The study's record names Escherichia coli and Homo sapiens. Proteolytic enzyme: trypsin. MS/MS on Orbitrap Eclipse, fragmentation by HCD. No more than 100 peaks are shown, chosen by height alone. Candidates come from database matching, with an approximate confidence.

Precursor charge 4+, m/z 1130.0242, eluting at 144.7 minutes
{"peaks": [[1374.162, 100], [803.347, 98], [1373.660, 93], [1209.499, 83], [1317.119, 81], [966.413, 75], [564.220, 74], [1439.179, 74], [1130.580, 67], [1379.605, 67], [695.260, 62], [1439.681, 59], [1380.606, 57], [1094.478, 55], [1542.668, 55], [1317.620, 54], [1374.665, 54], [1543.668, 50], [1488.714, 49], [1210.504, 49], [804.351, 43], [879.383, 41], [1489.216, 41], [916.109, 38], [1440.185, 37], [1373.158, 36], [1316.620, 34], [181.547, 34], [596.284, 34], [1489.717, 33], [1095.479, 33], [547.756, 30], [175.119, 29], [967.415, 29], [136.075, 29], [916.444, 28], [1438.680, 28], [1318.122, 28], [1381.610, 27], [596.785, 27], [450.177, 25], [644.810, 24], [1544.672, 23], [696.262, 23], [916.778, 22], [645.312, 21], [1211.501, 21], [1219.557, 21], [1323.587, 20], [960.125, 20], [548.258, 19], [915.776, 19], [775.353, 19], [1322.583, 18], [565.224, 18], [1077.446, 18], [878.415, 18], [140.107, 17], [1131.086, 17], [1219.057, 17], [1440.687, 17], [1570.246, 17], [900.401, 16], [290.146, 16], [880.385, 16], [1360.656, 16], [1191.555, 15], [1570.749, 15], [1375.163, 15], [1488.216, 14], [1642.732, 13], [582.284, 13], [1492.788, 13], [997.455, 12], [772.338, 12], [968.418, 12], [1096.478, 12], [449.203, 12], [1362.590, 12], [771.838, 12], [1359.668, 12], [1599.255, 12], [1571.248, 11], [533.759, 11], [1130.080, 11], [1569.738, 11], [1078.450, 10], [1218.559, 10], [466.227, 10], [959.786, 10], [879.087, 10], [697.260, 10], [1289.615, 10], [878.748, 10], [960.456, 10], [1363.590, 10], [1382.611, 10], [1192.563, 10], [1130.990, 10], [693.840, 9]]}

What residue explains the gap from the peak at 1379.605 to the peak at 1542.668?
Subtraction gives 163.063, which matches the residue mass of tyrosine (Y) (163.063).

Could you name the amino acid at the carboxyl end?
Arginine [R].

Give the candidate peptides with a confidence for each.
YGPQYGHPPPPPPPPEYGPHADSPVLMVYGLDQSK[+56.0262]MNC[+57.0215]DR
Match confidence: fairly confident, 90%

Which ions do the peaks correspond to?
- 136.075: imm Y
- 175.119: y1
- 290.146: y2
- 449.203: internal-YGLD
- 450.177: y3
- 547.756: b10++
- 548.258: b10++ isotope
- 564.220: y4
- 565.224: y4 isotope
- 596.284: b11++
- 596.785: b11++ isotope
- 644.810: b12++
- 645.312: b12++ isotope
- 695.260: y5
- 696.262: y5 isotope
- 697.260: y5 2nd isotope
- 771.838: y12++
- 772.338: y12++ isotope
- 775.353: a7
- 803.347: b7
- 804.351: b7 isotope
- 879.383: y6
- 880.385: y6 isotope
- 900.401: b8
- 915.776: b26+++
- 916.109: b26+++ isotope
- 916.444: b26+++ 2nd isotope
- 916.778: b26+++ 3rd isotope
- 966.413: y7
- 967.415: y7 isotope
- 968.418: y7 2nd isotope
- 997.455: b9
- 1077.446: y8-NH3
- 1078.450: y8-NH3 isotope
- 1094.478: y8
- 1095.479: y8 isotope
- 1096.478: y8 2nd isotope
- 1191.555: b11
- 1192.563: b11 isotope
- 1209.499: y9
- 1210.504: y9 isotope
- 1211.501: y9 2nd isotope
- 1218.559: b23++
- 1219.057: b23++ isotope
- 1219.557: b23++ 2nd isotope
- 1316.620: b25++
- 1317.119: b25++ isotope
- 1317.620: b25++ 2nd isotope
- 1318.122: b25++ 3rd isotope
- 1322.583: y10
- 1323.587: y10 isotope
- 1362.590: y11-NH3
- 1363.590: y11-NH3 isotope
- 1373.158: b26++
- 1373.660: b26++ isotope
- 1374.162: b26++ 2nd isotope
- 1374.665: b26++ 3rd isotope
- 1379.605: y11
- 1380.606: y11 isotope
- 1381.610: y11 2nd isotope
- 1382.611: y11 3rd isotope
- 1438.680: b27++
- 1439.179: b27++ isotope
- 1439.681: b27++ 2nd isotope
- 1440.185: b27++ 3rd isotope
- 1488.216: b28++
- 1542.668: y12
- 1543.668: y12 isotope
- 1544.672: y12 2nd isotope
- 1569.738: b29++
- 1570.246: b29++ isotope
- 1570.749: b29++ 2nd isotope
- 1571.248: b29++ 3rd isotope